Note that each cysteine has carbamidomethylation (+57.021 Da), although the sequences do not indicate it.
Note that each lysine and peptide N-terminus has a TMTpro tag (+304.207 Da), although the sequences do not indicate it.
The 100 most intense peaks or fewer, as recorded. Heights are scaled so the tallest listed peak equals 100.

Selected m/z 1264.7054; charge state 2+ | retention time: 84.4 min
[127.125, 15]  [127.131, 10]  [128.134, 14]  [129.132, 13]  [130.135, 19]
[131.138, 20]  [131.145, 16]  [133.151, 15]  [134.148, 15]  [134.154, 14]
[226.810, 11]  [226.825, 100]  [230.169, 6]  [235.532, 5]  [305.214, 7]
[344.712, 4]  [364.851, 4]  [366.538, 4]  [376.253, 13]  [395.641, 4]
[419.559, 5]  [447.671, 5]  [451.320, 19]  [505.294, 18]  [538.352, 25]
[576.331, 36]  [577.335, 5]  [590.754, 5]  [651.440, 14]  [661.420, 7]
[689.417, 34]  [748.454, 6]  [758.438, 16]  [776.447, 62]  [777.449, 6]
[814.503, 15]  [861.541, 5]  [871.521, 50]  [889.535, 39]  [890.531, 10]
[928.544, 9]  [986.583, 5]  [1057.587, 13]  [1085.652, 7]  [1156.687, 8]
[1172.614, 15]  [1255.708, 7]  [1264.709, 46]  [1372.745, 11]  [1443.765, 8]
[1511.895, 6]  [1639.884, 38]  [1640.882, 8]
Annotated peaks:
* 451.320 = y1 +K
* 538.352 = y2 +S
* 651.440 = y3 +L
* 814.503 = y4 +Y
* 928.544 = y5 +N
* 1057.587 = y6 +E
* 1172.614 = y7 +D
* 1443.765 = y10 +ATV
* 1639.884 = y12 +PV
* 376.253 = b1 +A
* 505.294 = b2 +E
* 576.331 = b3 +A
* 689.417 = b4 +L
* 776.447 = b5 +S
* 889.535 = b6 +L
* 986.583 = b7 +P
* 1085.652 = b8 +V
* 1156.687 = b9 +A
* 758.438 = b5-18
* 871.521 = b6-18
* 661.420 = a4
* 748.454 = a5
* 861.541 = a6
* 1255.708 = parent-18^2+
* 1264.709 = parent^2+
* 305.214 = cleaved tag
* 127.125 = reporter
* 127.131 = reporter
* 128.134 = reporter
* 129.132 = reporter
* 130.135 = reporter
* 131.138 = reporter
* 131.145 = reporter
* 133.151 = reporter
* 134.148 = reporter
* 134.154 = reporter
* 577.335 = b3 M+1
* 777.449 = b5 M+1
* 890.531 = b6 M+1
* 1640.882 = y12 M+1
Peptide: AEALSLPVATVDENYLSK
Estimated probability: 99%
Modified residues: only the fixed ones; Theoretical neutral mass: 2527.4031 Da; Error: -2.7 ppm; Bond coverage: 16 of 17; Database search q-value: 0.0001; Observed mass: 2527.396 Da

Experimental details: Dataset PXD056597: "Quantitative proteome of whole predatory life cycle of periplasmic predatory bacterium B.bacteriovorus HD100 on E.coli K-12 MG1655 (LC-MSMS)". The analysed material came from Bdellovibrio bacteriovorus HD100. Recorded for this sample: strain: HD100 and K-12 MG1655; material: cell pellet; genotype: wild type; medium: Ca/HEPES buffer. Digested with trypsin. Which instrument? Orbitrap Fusion Lumos.